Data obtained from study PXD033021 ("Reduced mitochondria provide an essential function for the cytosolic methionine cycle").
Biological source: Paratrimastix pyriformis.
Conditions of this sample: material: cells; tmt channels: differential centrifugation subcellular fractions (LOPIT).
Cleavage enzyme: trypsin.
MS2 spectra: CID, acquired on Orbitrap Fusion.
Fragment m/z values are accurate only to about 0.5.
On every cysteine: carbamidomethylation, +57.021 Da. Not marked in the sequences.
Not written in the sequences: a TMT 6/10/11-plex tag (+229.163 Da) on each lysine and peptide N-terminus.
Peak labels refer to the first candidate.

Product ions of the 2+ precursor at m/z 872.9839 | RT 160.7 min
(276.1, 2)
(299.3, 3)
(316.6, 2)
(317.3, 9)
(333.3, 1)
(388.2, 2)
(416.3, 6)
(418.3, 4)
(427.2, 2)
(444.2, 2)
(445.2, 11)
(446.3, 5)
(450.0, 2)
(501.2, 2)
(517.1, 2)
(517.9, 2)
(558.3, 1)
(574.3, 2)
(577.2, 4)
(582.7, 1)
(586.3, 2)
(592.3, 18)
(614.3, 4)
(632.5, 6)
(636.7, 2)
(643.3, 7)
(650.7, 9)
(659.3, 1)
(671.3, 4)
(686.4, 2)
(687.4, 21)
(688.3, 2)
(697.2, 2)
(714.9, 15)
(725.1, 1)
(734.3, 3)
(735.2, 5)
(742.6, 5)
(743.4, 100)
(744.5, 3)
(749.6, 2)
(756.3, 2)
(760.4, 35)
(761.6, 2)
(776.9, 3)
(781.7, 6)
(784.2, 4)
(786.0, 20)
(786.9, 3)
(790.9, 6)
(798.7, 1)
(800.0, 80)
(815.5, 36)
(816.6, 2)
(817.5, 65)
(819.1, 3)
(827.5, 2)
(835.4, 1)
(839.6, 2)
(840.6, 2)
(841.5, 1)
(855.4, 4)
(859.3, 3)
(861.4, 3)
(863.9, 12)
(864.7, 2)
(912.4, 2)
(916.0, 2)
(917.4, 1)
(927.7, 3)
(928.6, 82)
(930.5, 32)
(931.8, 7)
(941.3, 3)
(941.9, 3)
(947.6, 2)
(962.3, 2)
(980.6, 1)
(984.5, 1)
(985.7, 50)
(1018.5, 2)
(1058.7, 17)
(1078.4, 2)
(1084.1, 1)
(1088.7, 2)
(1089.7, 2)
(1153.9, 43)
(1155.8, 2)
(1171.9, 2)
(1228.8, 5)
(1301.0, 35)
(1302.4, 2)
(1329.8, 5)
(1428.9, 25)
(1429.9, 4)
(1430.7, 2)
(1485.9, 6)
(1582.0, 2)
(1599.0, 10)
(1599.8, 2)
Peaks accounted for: {"743.4": "y7-NH3", "928.6": "b6", "817.5": "y8", "985.7": "b7", "1153.9": "b9", "815.5": "b5", "760.4": "y7", "1301.0": "b10", "930.5": "y9", "1428.9": "b11", "687.4": "b4", "592.3": "y5", "1058.7": "y10", "863.9": "precursor-H2O++", "445.2": "y4", "1599.0": "b13", "317.3": "y3", "1485.9": "b12", "416.3": "b1", "1329.8": "y13", "1228.8": "y12", "1429.9": "b11 13C", "299.3": "y3-H2O", "744.5": "y7-NH3 13C", "816.6": "b5 13C", "688.3": "b4 13C"}
Match: WTGLQLGPAFQGIQ (confident, 99%)
Chemical formula: C79[13C]4H126N19[15N]O21
Calculated monoisotopic mass: 1743.9511 Da
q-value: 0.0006
Protein: Narbonolide/10-deoxymethynolide synthase PikA1 (PAPYR_8948, A0ABQ8U9J5)
Position in protein: 2100-2113
Taxon: Paratrimastix pyriformis
Specificity: one end was not made by the enzyme